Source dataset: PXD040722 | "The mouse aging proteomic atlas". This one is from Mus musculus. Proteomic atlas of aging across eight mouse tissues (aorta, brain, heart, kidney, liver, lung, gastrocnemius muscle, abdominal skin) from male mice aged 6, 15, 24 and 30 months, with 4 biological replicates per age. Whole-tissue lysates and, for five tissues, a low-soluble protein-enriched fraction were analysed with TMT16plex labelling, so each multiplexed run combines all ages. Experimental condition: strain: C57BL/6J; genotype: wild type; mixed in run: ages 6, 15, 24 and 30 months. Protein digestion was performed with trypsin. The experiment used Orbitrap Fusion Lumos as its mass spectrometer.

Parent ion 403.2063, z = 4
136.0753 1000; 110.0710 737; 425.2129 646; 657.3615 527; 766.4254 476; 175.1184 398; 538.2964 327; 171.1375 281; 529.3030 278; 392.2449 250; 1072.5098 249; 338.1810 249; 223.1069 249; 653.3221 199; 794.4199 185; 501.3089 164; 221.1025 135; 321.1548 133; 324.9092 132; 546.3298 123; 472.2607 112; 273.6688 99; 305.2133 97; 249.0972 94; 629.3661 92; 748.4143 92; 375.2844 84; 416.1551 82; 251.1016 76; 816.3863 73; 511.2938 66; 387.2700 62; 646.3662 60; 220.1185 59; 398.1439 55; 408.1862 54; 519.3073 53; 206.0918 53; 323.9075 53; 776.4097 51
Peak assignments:
175.1184,y1
338.1810,y2
425.2129,y3
538.2964,y4
653.3221,y5
816.3863,y6
392.2449,b1
529.3030,b2
657.3615,b3
794.4199,b4
1072.5098,b6
321.1548,y2-17
408.1862,y3-17
511.2938,b2-18
776.4097,b4-18
501.3089,a2
629.3661,a3
766.4254,a4
223.1069,SY-28 internal
251.1016,SY internal
416.1551,HYD internal
110.0710,Imm-H
136.0753,Imm-Y
305.2133,tag ion
Proposed peptides:
- [TMTpro]-SHQHYDLSYR 99%
Mods: a TMTpro tag on the N-terminus
Elemental formula: C65[13C]7H105N19[15N]2O21
Calculated mass: 1608.7969 Da
Bonds covered: 9 of 9
Observed mass: 1608.796 Da
Residues the ladder does not order: none